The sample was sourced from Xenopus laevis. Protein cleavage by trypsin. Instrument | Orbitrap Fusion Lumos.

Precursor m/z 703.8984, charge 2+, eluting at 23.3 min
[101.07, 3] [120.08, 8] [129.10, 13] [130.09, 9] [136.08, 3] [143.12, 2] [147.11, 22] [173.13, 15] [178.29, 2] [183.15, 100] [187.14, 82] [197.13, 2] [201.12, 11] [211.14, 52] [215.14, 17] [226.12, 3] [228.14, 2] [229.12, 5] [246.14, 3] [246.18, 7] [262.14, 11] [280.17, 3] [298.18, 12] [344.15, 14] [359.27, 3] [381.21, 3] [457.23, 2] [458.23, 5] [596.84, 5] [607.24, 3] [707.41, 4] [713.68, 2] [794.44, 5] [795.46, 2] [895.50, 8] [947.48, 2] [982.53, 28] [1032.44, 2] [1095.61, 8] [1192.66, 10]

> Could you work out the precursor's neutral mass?
Mass (neutral) 1405.782 Da, computed as (m/z − 1.00728) × 2.

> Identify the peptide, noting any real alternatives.
- TIPLSTSSNFLVK (0.99)

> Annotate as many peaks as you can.
120.08 = immonium F, 129.10 = y1-H2O, 130.09 = y1-NH3, 147.11 = y1, 173.13 = internal LS-CO, 183.15 = internal IP-CO, 187.14 = a2, 197.13 = b2-H2O, 201.12 = internal LS, 211.14 = internal IP, 215.14 = b2, 246.18 = y2, 280.17 = internal PLS-H2O, 298.18 = internal PLS, 359.27 = y3, 596.84 = y11^2+, 707.41 = y6, 794.44 = y7, 895.50 = y8, 982.53 = y9, 1095.61 = y10, 1192.66 = y11